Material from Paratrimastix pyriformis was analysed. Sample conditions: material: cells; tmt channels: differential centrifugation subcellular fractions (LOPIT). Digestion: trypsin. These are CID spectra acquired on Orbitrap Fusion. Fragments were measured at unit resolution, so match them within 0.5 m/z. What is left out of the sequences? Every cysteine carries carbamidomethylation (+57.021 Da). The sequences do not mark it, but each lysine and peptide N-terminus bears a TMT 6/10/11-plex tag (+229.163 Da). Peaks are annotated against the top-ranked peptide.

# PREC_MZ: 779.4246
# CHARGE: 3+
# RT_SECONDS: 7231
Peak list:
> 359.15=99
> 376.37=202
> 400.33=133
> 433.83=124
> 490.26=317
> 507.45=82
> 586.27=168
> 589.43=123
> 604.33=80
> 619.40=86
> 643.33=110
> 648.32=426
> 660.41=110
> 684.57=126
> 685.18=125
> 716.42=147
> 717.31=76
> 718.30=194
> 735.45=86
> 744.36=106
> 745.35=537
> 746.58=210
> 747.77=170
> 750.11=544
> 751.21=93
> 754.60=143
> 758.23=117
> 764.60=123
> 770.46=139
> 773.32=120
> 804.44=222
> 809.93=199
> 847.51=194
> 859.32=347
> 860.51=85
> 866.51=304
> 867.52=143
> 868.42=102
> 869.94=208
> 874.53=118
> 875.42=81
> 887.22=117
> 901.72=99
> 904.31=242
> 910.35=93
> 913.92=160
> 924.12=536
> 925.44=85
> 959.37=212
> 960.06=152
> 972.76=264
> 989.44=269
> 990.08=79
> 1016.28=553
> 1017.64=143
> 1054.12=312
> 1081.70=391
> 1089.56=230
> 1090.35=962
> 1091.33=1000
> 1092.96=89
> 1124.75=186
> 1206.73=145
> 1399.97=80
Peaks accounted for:
m/z 619.40: y5
m/z 1206.73: y8 +TKE
m/z 604.33: y8++
m/z 745.35: y11++ +GLI
m/z 809.93: y12++ +E
m/z 874.53: y13++ +E
m/z 359.15: b1 +E
m/z 589.43: b3 +MV
m/z 718.30: b4 +E
m/z 847.51: b5 +E
m/z 904.31: b6 +G
m/z 1017.64: b7 +L
m/z 859.32: b11++
m/z 959.37: b13++ +EA
m/z 1016.28: b14++ +L
m/z 1081.70: b15++ +M
m/z 490.26: y4 or b2
m/z 660.41: y9++ or y15+++
m/z 924.12: y14++ or b12++
m/z 989.44: y15++ or a7
Proposed peptide: EMVEEGLITKEEALMR [99%]
Molecular formula: C95[13C]8H176N22[15N]2O32S2 | Calculated monoisotopic mass: 2335.2533 Da | Precursor error: -0.6 ppm | Share of listed intensity explained: 36% | Measured neutral mass: 2335.252 Da